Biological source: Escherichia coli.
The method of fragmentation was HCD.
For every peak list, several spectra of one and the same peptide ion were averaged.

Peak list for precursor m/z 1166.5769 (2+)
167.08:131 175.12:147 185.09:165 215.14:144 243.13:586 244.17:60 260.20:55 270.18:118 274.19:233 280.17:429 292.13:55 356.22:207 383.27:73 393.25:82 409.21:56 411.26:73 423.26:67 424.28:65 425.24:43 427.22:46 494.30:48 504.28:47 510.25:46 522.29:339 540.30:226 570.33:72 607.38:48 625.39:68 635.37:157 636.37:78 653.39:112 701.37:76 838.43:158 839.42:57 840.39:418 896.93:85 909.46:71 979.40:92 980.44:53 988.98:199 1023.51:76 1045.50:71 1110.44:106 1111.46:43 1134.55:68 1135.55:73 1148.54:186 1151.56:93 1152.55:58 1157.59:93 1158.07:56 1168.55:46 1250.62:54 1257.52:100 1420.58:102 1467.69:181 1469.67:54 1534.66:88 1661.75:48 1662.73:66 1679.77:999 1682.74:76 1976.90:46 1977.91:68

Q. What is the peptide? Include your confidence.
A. IELPSIPDGC[Carbamidomethyl]VQNAHMFYIK
Confidence in the match: very strong, 99%
Close rivals: none in contention

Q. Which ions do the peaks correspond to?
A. 167.08 (int PS-H2O), 185.09 (int PS), 215.14 (a(2)), 243.13 (b(2)), 260.20 (y(2)), 356.22 (b(3)), 411.26 (int LPSI), 423.26 (y(3)), 427.22 (int ELPS), 510.25 (int PSIPD), 522.29 (b(5)-H2O), 540.30 (b(5)), 570.33 (y(4)), 625.39 (a(6)), 635.37 (b(6)-H2O), 653.39 (b(6)), 701.37 (y(5)), 838.43 (y(6)), 839.42 (y(6) isotope), 840.39 (y(14) 2+), 896.93 (y(15) 2+), 909.46 (y(7)), 988.98 (y(17) 2+), 1023.51 (y(8)), 1045.50 (y(18) 2+), 1134.55 (y(9)-NH3), 1135.55 (y(9)-NH3 isotope), 1151.56 (y(9)), 1152.55 (y(9) isotope), 1158.07 (p-NH3 2+), 1467.69 (y(12)), 1661.75 (y(14)-H2O), 1662.73 (y(14)-NH3), 1679.77 (y(14))

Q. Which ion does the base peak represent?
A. At m/z 1679.77: y(14), corresponding to the last 14 residues (PDGCVQNAHMFYIK), charge 1+.